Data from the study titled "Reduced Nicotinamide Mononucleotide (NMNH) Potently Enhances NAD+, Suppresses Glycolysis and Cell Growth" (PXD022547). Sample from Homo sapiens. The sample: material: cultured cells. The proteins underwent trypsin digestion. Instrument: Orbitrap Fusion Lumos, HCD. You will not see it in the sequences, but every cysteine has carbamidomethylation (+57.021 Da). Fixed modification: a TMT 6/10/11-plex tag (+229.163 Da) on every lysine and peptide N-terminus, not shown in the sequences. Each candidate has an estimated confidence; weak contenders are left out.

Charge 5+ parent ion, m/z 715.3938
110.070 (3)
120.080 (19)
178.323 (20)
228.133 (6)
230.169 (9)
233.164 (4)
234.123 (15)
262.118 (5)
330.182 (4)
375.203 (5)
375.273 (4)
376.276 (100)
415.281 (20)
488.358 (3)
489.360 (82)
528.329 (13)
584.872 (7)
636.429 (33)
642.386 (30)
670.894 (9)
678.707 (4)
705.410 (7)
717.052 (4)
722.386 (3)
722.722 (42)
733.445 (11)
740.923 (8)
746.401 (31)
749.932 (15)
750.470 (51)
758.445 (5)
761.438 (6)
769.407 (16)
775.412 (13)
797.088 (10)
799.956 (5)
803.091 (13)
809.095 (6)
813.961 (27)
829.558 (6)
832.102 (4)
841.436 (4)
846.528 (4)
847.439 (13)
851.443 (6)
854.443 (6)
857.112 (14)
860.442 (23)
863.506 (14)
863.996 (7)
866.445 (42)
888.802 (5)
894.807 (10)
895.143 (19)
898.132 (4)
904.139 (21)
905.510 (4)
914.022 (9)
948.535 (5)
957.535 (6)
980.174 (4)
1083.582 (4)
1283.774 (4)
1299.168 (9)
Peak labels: 376.276 y1 +K, 489.360 y2 +I, 636.429 y3 +F, 750.470 y4 +N, 829.558 b3 +KIE, 415.281 b3^2, 528.329 b5^2 +PE, 584.872 b6^2 +L, 1283.774 b7 +D, 642.386 b7^2, 670.894 b8^2 +G, 749.932 b10^2 +SA, 813.961 b11^2 +Q, 863.506 b12^2 +V, 914.022 b13^2 +T, 957.535 b14^2 +S, 1083.582 b16^2 +HD, 722.722 b16^3, 746.401 b17^3 +A, 775.412 b18^3 +S, 809.095 b19^3 +T, 847.439 b20^3 +N(deam), 1299.168 b21^2 +G, 866.445 b21^3, 904.139 b22^3 +L, 733.445 y4-17, 846.528 y5-17, 705.410 b9-18^2, 740.923 b10-18^2, 905.510 b13-17^2, 948.535 b14-18^2, 228.133 int(QV), 234.123 int(NF-28), 262.118 int(NF), 375.203 int(INF), 110.070 H immonium, 120.080 F immonium, 230.169 tag ion
Proposed peptide: KIEPELDGSAQVTSHDASTN(deam)GLINFIK (prob. 80%)
Measured neutral mass: 3571.933 Da